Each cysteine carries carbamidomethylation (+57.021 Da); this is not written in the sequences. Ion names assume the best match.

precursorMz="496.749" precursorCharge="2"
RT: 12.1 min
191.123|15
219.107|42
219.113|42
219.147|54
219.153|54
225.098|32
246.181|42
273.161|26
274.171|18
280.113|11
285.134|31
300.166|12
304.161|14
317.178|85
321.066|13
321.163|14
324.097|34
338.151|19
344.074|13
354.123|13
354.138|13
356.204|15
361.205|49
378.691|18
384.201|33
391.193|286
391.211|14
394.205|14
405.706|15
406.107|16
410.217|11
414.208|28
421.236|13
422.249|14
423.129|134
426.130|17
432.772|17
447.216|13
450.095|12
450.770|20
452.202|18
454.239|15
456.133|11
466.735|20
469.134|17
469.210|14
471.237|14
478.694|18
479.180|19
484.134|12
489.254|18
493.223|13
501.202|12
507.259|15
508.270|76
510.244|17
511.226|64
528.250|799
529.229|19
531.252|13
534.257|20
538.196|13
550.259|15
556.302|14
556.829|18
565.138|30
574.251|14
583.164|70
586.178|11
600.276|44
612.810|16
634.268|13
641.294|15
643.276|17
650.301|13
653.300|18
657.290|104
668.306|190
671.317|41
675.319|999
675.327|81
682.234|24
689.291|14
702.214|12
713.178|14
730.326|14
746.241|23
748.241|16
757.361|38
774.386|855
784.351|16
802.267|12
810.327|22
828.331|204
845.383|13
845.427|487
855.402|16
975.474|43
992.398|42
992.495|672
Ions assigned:
* 304.161 = y2 +ER
* 391.193 = y3 +S
* 528.250 = y4 +H
* 675.319 = y5 +F
* 774.386 = y6 +V
* 845.427 = y7 +A
* 219.113 = b2 +FA
* 510.244 = y4-H2O
* 511.226 = y4-NH3
* 757.361 = y6-NH3
* 378.691 = y6-H2O 2+
* 414.208 = y7-H2O 2+
* 300.166 = b3-H2O
* 992.495 = p
* 225.098 = internal-HS
* 285.134 = internal-FH
* 354.138 = internal-HSE
* 384.201 = internal-VFH
* 471.237 = internal-VFHS
Sequence: FAVFHSER
ID confidence: high
Other possibilities: n/a
Monoisotopic mass: 991.4876 Da; Intensity explained: 65%; From protein: Thioesterase superfamily protein (Amuc_0310, B2UMU6); Location: 88-95; Measured neutral mass: 991.483 Da; Residues whose order the peaks leave open: E7-R8

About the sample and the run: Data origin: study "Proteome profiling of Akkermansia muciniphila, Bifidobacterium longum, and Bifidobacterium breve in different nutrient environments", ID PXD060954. This one is from Akkermansia muciniphila ATCC BAA-835. The sample: strain: ATCC BAA-835; treatment: monoculture; medium: BHI base medium; material: cell pellet; time: 24 h. Digest: trypsin. For these measurements the instrument was timsTOF Pro.